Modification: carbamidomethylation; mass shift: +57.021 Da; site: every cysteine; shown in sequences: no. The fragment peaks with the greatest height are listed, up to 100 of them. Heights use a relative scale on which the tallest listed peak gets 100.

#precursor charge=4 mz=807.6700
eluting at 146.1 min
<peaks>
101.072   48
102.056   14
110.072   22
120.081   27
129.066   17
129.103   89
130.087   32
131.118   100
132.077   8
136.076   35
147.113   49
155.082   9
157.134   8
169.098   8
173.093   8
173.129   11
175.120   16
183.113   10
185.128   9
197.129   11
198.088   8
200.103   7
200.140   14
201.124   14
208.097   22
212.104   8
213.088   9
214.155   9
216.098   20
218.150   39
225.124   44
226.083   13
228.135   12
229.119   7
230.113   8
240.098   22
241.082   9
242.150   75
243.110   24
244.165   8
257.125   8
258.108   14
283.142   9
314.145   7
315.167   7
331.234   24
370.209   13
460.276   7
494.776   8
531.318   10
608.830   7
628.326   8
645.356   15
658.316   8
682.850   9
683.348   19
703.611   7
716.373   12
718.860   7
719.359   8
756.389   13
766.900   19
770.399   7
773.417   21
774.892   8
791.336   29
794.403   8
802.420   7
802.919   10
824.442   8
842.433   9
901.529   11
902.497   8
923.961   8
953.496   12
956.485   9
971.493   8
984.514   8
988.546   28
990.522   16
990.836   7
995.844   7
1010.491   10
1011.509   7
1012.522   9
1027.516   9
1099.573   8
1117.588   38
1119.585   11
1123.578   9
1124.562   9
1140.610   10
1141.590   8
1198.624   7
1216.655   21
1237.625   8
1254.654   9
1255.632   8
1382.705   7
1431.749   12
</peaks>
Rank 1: LQQENSILRDALN[+0.9840]QATSQVESKQNAELAK
Confidence in the match: uncertain
Alternative assignments: LQQENSILRDALNQ[+0.9840]ATSQVESKQNAELAK, outside chance; LQQEN[+0.9840]SILRDALNQATSQVESKQNAELAK, outside chance
These differ only in where the modification sits.
Protein's organism: Homo sapiens; Neutral mass: 3226.651 Da
Ion assignments (first sequence): 147.113 [y1 +K] | 218.150 [y2 +A] | 331.234 [y3 +L] | 460.276 [y4 +E] | 531.318 [y5 +A] | 645.356 [y6 +N] | 773.417 [y7 +Q] | 988.546 [y9 +SK] | 494.776 [y9++] | 1117.588 [y10 +E] | 1216.655 [y11 +V] | 608.830 [y11++] | 1431.749 [y13 +SQ] | 716.373 [y13++] | 766.900 [y14++ +T] | 802.420 [y15++ +A] | 923.961 [y17++ +N[+0.9840]Q] | 953.496 [y26+++] | 242.150 [b2 +LQ] | 370.209 [b3 +Q] | 129.103 [y1-H2O] | 130.087 [y1-NH3] | 200.140 [y2-H2O] | 201.124 [y2-NH3] | 628.326 [y6-NH3] | 756.389 [y7-NH3] | 1099.573 [y10-H2O] | 971.493 [y18-H2O++] | 225.124 [b2-NH3] | 214.155 [a2] | 314.145 [internal QNA] | 315.167 [internal NSI] | 101.072 [imm. Q] | 102.056 [imm. E] | 802.919 [y15++ isotope]

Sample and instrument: The sample was sourced from Homo sapiens. Protease for the digest: trypsin. Dissociation method: HCD.